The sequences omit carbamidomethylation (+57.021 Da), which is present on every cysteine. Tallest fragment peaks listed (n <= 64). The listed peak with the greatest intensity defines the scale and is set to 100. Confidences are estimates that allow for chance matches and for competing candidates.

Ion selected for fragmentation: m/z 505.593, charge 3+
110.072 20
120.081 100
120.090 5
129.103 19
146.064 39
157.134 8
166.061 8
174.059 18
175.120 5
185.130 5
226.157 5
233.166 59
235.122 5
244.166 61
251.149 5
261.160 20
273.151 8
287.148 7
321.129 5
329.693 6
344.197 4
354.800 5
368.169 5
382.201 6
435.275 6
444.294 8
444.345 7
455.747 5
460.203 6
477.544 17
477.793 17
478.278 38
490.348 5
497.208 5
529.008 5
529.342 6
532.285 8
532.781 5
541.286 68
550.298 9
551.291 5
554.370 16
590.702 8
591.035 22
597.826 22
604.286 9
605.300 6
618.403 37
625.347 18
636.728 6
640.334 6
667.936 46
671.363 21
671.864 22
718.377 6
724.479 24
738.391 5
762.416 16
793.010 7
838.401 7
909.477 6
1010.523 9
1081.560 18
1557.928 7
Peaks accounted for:
imm(H)	110.072
imm(F)	120.081
y1-H2O	129.103
a1	146.064
internal IA-CO	157.134
b1	174.059
internal IA	185.130
y2-H2O	226.157
internal FI-CO	233.166
internal PH	235.122
y2	244.166
internal FI	261.160
b2	321.129
y4	478.278
y9-H2O++	532.285
y9++	541.286
y10++	597.826
y5	625.347
y11++	671.363
y11++ isotope	671.864
y6	762.416
y7	909.477
y8	1010.523
y9	1081.560
Proposed peptide: [Acetyl]-MFIATFHFPHPK
Estimated probability: 99%
Runners-up: none close
Molecular formula: C75H103N17O15S | Cleavages seen: 9 of 11 | Protein match: Torsin-3A (TOR3A, Q9H497) | Residues: 196-207

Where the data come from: In terms of species, the sample is from Homo sapiens. The digest was prepared with trypsin. Fragmented using HCD.